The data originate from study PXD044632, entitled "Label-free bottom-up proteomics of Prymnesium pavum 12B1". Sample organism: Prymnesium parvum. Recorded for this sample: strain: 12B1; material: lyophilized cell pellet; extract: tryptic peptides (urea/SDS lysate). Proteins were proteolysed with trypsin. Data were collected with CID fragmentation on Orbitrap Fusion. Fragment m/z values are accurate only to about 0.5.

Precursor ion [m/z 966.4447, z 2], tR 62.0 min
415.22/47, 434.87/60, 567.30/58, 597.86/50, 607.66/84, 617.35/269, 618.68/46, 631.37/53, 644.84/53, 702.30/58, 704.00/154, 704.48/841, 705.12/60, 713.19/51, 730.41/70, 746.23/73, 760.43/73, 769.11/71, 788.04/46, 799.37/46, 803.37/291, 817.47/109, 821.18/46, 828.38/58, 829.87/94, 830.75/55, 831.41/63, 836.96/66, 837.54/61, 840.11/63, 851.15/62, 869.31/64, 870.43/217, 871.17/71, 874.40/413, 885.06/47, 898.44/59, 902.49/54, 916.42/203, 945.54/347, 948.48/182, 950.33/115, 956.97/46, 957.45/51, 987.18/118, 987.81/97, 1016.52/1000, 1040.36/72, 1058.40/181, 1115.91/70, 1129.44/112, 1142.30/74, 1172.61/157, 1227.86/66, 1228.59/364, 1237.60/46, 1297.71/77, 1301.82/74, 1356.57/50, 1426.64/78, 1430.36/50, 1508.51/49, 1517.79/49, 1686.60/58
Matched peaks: 1016.52 y(10), 704.48 y(6), 874.40 y(8), 1228.59 b(13), 945.54 y(9), 803.37 y(7), 617.35 y(5), 916.42 b(9), 1058.40 b(11), 1172.61 y(12), 987.18 b(10), 1129.44 b(12), 817.47 b(8), 1426.64 b(15)-18, 1297.71 b(14)-18, 1301.82 y(13), 760.43 b(7), 1040.36 b(11)-18, 898.44 b(9)-18, 1686.60 b(17), 631.37 b(6), 957.45 parent-18(2+), 1517.79 y(15), 415.22 b(4), 799.37 b(8)-18
Call: VADESEEGVAAAVSEQNAR
Assignment confidence: confident, 99%
Modifications: none
Theoretical neutral mass: 1930.8868 Da
Explained intensity: 65%
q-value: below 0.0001
Protein match: Uncharacterized protein (AB1Y20_008893, A0AB34K2G9)
Measured neutral mass: 1930.875 Da
Stretches of unproven order: V1-E4, S5-E6, E15-N17, A18-R19